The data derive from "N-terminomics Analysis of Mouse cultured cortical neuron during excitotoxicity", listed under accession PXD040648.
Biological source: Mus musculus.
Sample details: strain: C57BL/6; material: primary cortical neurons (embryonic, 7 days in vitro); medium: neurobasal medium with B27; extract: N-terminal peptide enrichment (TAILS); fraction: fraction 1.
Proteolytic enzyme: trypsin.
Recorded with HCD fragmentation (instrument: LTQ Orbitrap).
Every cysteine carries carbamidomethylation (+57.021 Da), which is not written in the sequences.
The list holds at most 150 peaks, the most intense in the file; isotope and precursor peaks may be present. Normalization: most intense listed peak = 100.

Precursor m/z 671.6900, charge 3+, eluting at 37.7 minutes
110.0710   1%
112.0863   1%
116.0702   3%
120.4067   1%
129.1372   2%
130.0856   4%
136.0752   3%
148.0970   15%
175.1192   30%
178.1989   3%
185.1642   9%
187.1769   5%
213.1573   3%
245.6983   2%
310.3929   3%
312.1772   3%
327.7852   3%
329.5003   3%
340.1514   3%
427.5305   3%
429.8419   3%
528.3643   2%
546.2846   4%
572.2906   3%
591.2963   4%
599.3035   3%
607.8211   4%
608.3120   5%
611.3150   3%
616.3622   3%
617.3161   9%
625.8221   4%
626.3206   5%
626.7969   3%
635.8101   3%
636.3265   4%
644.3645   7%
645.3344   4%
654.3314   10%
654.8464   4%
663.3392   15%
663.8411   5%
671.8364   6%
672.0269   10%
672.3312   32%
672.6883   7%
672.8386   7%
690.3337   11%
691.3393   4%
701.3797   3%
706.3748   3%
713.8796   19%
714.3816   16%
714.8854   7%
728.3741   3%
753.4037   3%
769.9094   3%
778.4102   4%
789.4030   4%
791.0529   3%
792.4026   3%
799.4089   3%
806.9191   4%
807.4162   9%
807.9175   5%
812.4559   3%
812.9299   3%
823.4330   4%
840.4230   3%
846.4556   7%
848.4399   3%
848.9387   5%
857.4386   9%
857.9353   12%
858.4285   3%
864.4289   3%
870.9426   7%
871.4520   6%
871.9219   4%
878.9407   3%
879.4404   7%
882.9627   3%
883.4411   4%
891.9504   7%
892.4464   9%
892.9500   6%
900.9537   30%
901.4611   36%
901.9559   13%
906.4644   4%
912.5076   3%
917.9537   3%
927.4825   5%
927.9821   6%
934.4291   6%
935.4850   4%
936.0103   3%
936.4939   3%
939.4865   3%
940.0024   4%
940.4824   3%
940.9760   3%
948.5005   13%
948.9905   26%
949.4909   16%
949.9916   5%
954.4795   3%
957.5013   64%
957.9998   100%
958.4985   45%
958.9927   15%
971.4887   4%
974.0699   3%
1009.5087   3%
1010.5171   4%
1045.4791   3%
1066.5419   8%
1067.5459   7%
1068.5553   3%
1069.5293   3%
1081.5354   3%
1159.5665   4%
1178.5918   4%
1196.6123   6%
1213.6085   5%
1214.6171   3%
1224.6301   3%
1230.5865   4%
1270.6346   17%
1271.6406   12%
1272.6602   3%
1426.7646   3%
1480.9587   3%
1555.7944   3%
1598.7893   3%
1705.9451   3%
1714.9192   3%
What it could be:
1) [Dimethyl]-ALSTGEK[Dimethyl]GFGYK[Dimethyl]GSSFHR (prob. 90%)
Modifications: dimethylation on the N-terminus, dimethylation on K7 and dimethylation on K12
Formula: C92H141N25O26
Monoisotopic mass: 2012.0480 Da
Intensity explained: 60%
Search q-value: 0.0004
Protein: Peptidyl-prolyl cis-trans isomerase A (Ppia, P17742)
Residues: 38-55
Neutral mass: 2012.048 Da
Residues whose order the peaks leave open: G13-S14, S15-F16
Fragment annotation: 110.0710 (imm(H)), 112.0863 (imm(R-NH3)), 136.0752 (imm(Y)), 175.1192 (y1), 185.1642 (a2), 213.1573 (b2), 312.1772 (y2), 546.2846 (y4), 635.8101 (y11 2+), 690.3337 (y6), 691.3393 (y6 M+1), 713.8796 (y12 2+), 714.3816 (y12 2+ M+1), 714.8854 (y12 2+ M+2), 778.4102 (y13 2+), 806.9191 (y14 2+), 846.4556 (y7), 848.4399 (y15-H2O 2+), 848.9387 (y15-NH3 2+), 857.4386 (y15 2+), 857.9353 (y15 2+ M+1), 891.9504 (y16-H2O 2+), 892.4464 (y16-NH3 2+), 892.9500 (y16-NH3 2+ M+1), 900.9537 (y16 2+), 901.4611 (y16 2+ M+1), 901.9559 (y16 2+ M+2), 948.5005 (y17-H2O 2+), 948.9905 (y17-NH3 2+), 949.4909 (y17-NH3 2+ M+1), 949.9916 (y17-NH3 2+ M+2), 957.5013 (y17 2+), 957.9998 (y17 2+ M+1), 958.4985 (y17 2+ M+2), 958.9927 (y17 2+ M+3), 1009.5087 (y8), 1010.5171 (y8 M+1), 1066.5419 (y9), 1067.5459 (y9 M+1), 1068.5553 (y9 M+2), 1213.6085 (y10), 1214.6171 (y10 M+1), 1270.6346 (y11), 1271.6406 (y11 M+1), 1426.7646 (y12), 1555.7944 (y13)